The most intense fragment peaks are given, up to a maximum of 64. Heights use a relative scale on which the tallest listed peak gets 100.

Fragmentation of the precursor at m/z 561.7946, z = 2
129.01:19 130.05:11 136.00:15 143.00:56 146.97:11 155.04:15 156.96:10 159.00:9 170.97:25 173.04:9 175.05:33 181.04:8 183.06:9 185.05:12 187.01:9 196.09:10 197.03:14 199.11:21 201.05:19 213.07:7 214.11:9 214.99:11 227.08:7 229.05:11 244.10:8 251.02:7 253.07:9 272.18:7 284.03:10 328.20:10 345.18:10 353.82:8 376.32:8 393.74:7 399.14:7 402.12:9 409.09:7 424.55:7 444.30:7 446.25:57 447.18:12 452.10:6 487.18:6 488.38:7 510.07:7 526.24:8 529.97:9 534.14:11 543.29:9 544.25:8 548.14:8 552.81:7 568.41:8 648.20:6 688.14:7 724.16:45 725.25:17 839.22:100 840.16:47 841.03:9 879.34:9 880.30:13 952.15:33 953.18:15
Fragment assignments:
| m/z | ion |
|---|---|
| 175.05 | y1 +R |
| 345.18 | y3 +GI |
| 446.25 | y4 +T |
| 724.16 | y6 +YD |
| 839.22 | y7 +D |
| 952.15 | y8 +I |
| 170.97 | b2 +GL |
| 284.03 | b3 +I |
| 399.14 | b4 +D |
| 156.96 | y1-H2O |
| 272.18 | y5-H2O^2 |
| 143.00 | a2 |
| 552.81 | prec-H2O^2 |
| 136.00 | immonium Y |
| 447.18 | y4 13C |
| 725.25 | y6 13C |
| 840.16 | y7 13C |
| 953.18 | y8 13C |
Best match: GLIDYDTGIR
How sure: 99%
Other candidates: none
Modifications: none | Calculated monoisotopic mass: 1121.5717 Da | Share of listed intensity explained: 54% | Bond coverage: 6 of 9 | Protein: Dystonin (DST, Q03001) | Organism: Homo sapiens | Precursor neutral mass: 1121.575 Da | Order not shown by the fragments: G1-L2, Y5-D6, G8-I9

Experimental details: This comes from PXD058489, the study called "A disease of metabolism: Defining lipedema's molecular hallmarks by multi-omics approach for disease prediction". The material is from Homo sapiens. Conditions of this sample: run type: fraction series; material: subcutaneous adipose tissue; fraction: gel slice 1. Proteolytic enzyme: trypsin. Acquisition was done on Orbitrap Fusion Lumos. Low-resolution MS/MS; allow 0.5 m/z on fragment masses.